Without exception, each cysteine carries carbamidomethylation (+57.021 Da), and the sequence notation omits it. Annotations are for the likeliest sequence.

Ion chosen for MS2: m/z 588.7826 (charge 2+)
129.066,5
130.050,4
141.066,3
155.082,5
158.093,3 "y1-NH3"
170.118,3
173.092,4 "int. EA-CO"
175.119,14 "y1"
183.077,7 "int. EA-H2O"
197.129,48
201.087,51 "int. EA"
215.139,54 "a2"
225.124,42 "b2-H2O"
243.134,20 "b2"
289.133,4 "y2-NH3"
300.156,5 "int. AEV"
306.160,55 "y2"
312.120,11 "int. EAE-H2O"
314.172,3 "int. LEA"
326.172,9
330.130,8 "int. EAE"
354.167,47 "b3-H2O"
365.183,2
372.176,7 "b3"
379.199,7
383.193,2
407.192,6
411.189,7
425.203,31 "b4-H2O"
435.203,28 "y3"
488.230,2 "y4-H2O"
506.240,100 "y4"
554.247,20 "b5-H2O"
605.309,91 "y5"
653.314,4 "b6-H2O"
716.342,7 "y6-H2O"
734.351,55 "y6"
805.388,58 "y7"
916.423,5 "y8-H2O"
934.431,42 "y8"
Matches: {"ELEAEVAEMR": 0.99}
Precursor mass error: +1.2 ppm; Share of listed intensity explained: 88%; Cleavages seen: 8 of 9; Protein match: Cerebellar degeneration-related protein 2 (CDR2, Q01850); Taxon: Homo sapiens; Observed mass: 1175.551 Da; Order taken from the database: E1-L2

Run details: Organism of origin: Homo sapiens. Note that fragmentation was by HCD.